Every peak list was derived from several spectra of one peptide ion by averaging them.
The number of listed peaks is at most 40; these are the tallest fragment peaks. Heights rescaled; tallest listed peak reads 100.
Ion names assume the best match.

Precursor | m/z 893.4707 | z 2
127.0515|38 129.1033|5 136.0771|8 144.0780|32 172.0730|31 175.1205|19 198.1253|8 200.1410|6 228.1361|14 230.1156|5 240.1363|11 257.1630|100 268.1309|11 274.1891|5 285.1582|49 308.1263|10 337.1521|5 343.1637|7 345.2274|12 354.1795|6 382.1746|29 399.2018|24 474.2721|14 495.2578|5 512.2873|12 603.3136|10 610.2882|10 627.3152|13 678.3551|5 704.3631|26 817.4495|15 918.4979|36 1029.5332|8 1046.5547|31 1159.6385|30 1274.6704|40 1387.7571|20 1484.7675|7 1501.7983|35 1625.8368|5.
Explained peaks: 175.1205 y1, 274.1891 y2, 345.2274 y3, 474.2721 y4, 603.3136 y5, 704.3631 y6, 817.4495 y7, 918.4979 y8, 1046.5547 y9, 1159.6385 y10, 1274.6704 y11, 1387.7571 y12, 1501.7983 y13, 172.0730 b1, 285.1582 b2, 399.2018 b3, 512.2873 b4, 627.3152 b5, 1029.5332 y9-NH3, 1484.7675 y13-NH3, 268.1309 b2-NH3, 382.1746 b3-NH3, 495.2578 b4-NH3, 610.2882 b5-NH3, 144.0780 a1, 257.1630 a2, 200.1410 int LN-CO, 228.1361 int LN, 230.1156 int QT, 343.1637 int NLD
Shortlist:
  [Carbamidomethyl]-NLNLDLQTLTEEAVR | confident
PTMs: carbamidomethylation on the N-terminus; Elemental formula: C75H128N22O28; Theoretical neutral mass: 1784.9268 Da; Protein match: Glycine--tRNA ligase beta subunit (glyS, P00961); Residues: 495-509; Organism: Escherichia coli; Order not shown by the fragments: none

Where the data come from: This sample is of Escherichia coli origin. How were the ions fragmented? By HCD.